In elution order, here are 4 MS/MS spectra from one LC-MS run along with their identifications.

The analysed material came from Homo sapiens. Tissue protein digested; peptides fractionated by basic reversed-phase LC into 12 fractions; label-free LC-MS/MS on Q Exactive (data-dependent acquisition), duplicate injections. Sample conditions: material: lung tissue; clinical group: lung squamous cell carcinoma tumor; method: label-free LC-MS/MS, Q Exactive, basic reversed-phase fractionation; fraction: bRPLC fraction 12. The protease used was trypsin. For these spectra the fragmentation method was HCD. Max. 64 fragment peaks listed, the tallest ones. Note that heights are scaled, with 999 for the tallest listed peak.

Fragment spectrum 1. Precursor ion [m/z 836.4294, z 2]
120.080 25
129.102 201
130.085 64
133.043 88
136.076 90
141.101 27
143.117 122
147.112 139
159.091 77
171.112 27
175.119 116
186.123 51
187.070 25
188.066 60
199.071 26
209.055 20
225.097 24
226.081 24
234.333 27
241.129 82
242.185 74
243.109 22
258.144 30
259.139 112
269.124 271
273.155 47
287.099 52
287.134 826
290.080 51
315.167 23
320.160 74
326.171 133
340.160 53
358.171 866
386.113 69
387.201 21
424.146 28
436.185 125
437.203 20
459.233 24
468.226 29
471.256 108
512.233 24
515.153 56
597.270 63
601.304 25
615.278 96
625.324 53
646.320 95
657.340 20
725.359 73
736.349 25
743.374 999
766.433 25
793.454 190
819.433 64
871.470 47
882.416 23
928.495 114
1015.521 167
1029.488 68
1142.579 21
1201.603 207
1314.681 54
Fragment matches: 147.11 y1; 436.19 y3; 646.32 y5; 743.37 y6; 871.47 y7; 928.50 y8; 1015.52 y9; 1201.60 y10; 601.30 y10++; 1314.68 y11; 188.07 b2; 287.13 b3; 358.17 b4; 471.26 b5; 657.34 b6; 129.10 y1-H2O; 130.09 y1-NH3; 258.14 y2-H2O; 725.36 y6-H2O; 269.12 b3-H2O; 340.16 b4-H2O; 259.14 a3; 143.12 internal VA-CO; 171.11 internal VA; 186.12 internal GK; 273.16 internal SGK; 290.08 internal C(+57.02)E; 387.20 internal IWS; 459.23 internal WSGK; 468.23 internal PPIC(+57.02); 597.27 internal PPIC(+57.02)E; 133.04 immonium C(cam); 159.09 immonium W
Leading candidate: (+43.01)-GSVAIWSGKPPIC(+57.02)EK (high, 99%)
Calculated mass: 1670.8450 Da
Protein: Membrane cofactor protein (CD46, P15529)
Location: 145-159

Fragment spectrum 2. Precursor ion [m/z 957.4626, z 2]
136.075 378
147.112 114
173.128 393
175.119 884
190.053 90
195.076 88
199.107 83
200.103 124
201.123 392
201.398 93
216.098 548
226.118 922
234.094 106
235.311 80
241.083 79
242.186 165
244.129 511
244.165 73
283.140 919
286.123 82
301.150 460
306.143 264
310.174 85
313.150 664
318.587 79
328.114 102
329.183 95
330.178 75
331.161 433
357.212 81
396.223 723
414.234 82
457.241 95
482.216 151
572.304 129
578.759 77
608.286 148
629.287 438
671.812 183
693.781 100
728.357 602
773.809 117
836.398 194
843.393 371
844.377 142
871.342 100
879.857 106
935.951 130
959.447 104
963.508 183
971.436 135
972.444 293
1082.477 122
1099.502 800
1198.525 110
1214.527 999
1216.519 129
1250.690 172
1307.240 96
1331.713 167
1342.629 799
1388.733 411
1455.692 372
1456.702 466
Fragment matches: 175.12 y1; 482.22 y3; 629.29 y4; 728.36 y5; 843.39 y6; 971.44 y7; 1099.50 y8; 1214.53 y9; 1342.63 y10; 671.81 y10++; 1455.69 y11; 244.13 b2; 331.16 b3; 572.30 b5; 1082.48 y8-NH3; 226.12 b2-H2O; 313.15 b3-H2O; 173.13 internal IS-CO; 201.12 internal IS; 216.10 internal SQ; 242.19 internal LK; 329.18 internal ISQ; 357.21 internal LKD; 1456.70 y11 13C
Leading candidate: (+43.01)-SISQLKDQQDVFC(+57.02)FR (high, 99%)
Calculated mass: 1912.9101 Da
Protein: Signal transducer and activator of transcription 2 (STAT2, P52630)
Location: 162-176

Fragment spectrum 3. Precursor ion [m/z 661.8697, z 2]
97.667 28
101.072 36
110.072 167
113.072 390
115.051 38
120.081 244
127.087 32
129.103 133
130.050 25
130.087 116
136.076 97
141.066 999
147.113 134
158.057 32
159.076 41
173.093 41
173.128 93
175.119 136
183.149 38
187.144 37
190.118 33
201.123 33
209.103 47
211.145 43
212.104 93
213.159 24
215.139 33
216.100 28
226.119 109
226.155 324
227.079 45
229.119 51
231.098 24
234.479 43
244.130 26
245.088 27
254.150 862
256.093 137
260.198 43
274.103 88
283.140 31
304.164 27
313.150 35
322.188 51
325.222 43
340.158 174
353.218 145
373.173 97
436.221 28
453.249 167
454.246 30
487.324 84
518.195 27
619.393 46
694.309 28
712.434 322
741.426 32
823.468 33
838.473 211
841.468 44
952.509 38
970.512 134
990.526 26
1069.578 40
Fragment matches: 147.11 y1; 260.20 y2; 487.32 y4; 712.43 y6; 970.51 y8; 1069.58 y9; 141.07 b1; 254.15 b2; 353.22 b3; 129.10 y1-H2O; 130.09 y1-NH3; 823.47 y7-H2O; 952.51 y8-H2O; 113.07 a1; 226.16 a2; 325.22 a3; 201.12 internal VE-CO; 213.16 internal LV; 226.12 internal PQ; 229.12 internal VE; 340.16 internal PQN; 101.07 immonium Q
Leading candidate: (+43.01)-PLVEEPQNLIK (high, 99%)
Calculated mass: 1321.7242 Da
Protein: Albumin (ALB, P02768)
Location: 403-413

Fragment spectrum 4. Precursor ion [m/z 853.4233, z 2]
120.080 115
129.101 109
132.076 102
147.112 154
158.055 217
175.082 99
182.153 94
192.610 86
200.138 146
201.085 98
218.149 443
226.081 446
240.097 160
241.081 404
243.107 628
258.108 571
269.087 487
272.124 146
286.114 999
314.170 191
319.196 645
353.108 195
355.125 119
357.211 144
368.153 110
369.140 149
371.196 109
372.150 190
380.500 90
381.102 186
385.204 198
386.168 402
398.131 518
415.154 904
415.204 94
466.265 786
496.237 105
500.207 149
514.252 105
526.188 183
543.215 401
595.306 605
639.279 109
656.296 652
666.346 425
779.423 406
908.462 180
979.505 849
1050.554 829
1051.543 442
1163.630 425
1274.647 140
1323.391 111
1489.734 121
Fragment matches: 147.11 y1; 218.15 y2; 319.20 y3; 466.27 y4; 595.31 y5; 666.35 y6; 779.42 y7; 908.46 y8; 979.51 y9; 1050.55 y10; 1163.63 y11; 158.06 b1; 286.11 b2; 415.15 b3; 543.22 b4; 656.30 b5; 129.10 y1-H2O; 200.14 y2-H2O; 1274.65 y12-NH3; 269.09 b2-NH3; 398.13 b3-NH3; 526.19 b4-NH3; 639.28 b5-NH3; 201.09 internal AE; 240.10 internal QE-H2O; 258.11 internal QE; 272.12 internal AAE; 314.17 internal AEL; 368.15 internal QEQ-H2O; 385.20 internal LAAE; 386.17 internal QEQ; 120.08 immonium F
Leading candidate: (+43.01)-NQEQLAAELAEFTAK (high, 99%)
Calculated mass: 1704.8319 Da
Protein: Radixin (RDX, P35241)
Location: 413-427